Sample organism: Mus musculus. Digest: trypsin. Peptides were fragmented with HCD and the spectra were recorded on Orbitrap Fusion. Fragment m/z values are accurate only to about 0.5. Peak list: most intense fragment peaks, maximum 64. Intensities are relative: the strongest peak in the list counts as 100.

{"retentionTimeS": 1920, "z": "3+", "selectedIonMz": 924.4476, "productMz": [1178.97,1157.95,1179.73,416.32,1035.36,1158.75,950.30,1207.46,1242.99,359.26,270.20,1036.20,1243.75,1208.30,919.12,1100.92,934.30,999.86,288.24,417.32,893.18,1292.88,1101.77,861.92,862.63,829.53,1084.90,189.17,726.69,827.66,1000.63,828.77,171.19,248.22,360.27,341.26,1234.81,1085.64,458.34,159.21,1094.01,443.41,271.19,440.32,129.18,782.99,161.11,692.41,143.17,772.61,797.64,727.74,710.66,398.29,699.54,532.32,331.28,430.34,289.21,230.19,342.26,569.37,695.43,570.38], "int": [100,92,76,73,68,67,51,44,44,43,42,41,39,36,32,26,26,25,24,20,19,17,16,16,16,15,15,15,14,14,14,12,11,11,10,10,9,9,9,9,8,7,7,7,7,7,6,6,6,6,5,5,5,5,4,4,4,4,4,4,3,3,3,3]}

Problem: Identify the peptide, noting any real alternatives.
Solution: STVAVNMSDLGSQPREDREPADPATK
Match confidence: firm
Lower-ranked matches: none

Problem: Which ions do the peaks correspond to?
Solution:
248.22 y2
416.32 y4
699.54 y7
934.30 y17^2+
1035.36 y19^2+
1100.92 y20^2+
1157.95 y21^2+
1207.46 y22^2+
1242.99 y23^2+
861.92 y24^3+
189.17 b2
288.24 b3
359.26 b4
458.34 b5
1085.64 b20^2+
1178.97 b22^2+
129.18 y1-H2O
230.19 y2-H2O
398.29 y4-H2O
171.19 b2-H2O
270.20 b3-H2O
341.26 b4-H2O
440.32 b5-H2O
161.11 a2
331.28 a4
430.34 a5
360.27 b4 isotope
417.32 y4 isotope